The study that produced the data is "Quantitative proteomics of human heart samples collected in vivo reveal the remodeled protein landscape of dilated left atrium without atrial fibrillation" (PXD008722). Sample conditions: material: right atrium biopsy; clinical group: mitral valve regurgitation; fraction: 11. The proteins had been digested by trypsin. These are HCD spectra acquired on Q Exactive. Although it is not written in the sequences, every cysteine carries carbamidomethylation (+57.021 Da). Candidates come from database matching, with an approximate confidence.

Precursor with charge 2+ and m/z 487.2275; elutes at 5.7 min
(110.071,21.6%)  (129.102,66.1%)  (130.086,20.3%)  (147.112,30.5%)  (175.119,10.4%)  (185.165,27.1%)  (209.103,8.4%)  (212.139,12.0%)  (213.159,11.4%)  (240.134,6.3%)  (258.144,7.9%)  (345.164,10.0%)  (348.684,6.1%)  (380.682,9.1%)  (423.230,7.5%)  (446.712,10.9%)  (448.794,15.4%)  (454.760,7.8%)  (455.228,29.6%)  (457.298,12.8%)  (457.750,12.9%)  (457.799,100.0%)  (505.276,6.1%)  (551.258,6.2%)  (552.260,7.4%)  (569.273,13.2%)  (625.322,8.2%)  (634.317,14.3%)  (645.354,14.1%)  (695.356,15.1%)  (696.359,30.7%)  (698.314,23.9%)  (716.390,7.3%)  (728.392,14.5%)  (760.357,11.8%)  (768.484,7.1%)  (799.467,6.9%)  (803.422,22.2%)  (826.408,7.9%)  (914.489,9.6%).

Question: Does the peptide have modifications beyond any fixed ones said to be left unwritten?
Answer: Yes, the peptide is modified: oxidation on M1 and oxidation on M5.

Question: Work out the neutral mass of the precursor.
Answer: 972.440 Da, obtained as 2 × (m/z − 1.00728).

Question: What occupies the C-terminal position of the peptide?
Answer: Lysine (K).

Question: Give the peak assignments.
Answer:
147.112	y1
569.273	y4
698.314	y5
826.408	y6
129.102	y1-18
130.086	y1-17
258.144	y2-17
505.276	y4-64
634.317	y5-64
212.139	b2-64
455.228	precursor-64^2

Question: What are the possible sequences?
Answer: M(+15.99)KEFM(+15.99)QK, almost certain

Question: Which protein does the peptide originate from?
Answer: Calretinin (CALB2, P22676), residues 68 to 74.

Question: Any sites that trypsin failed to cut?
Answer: Cleavage did not occur after K2; the total is 1.

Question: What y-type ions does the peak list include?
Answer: y1, y4, y5 and y6.

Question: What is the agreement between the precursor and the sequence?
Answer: The theoretical value, m/z 487.2277, yields a relative error of -0.4 ppm.